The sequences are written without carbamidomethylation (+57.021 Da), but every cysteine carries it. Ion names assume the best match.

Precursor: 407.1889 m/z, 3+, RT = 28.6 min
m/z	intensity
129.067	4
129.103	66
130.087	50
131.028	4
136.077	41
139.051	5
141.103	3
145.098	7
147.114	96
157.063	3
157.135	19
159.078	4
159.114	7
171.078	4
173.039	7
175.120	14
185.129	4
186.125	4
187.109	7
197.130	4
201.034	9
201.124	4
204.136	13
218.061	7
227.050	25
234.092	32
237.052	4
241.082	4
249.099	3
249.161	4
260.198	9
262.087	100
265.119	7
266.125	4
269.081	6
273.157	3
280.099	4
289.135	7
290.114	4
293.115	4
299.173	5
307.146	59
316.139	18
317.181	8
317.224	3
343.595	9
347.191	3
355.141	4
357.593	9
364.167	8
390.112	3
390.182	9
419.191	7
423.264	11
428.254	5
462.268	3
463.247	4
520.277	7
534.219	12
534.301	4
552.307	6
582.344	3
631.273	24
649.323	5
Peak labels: 129.103 = y(1)-H2O | 130.087 = y(1)-NH3 | 147.114 = y(1) | 159.114 = y(3)²⁺ | 186.125 = y(2)-H2O | 187.109 = y(2)-NH3 | 204.136 = y(2) | 299.173 = QIG internal | 317.224 = y(3) | 347.191 = y(6)-H2O²⁺ | 428.254 = y(4)-NH3 | 463.247 = y(8)²⁺ | 582.344 = y(5)
Possible identities:
- M(ox)M(ox)DVEHQIGK - 98%
PTMs: oxidation on M1 and oxidation on M2; Share of listed intensity explained: 32%; Backbone bonds with an ion: 5 of 9; Measured neutral mass: 1218.545 Da

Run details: Organism of origin: Bombyx mori. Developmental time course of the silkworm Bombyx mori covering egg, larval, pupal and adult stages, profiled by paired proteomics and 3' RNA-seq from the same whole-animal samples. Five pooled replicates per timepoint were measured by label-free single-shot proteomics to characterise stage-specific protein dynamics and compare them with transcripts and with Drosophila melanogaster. Sample conditions: material: whole animal; time: egg, freshly laid (white); stage: egg. Digestion of the proteins employed trypsin. Instrument used: Orbitrap Exploris 480. Fragmentation used: HCD.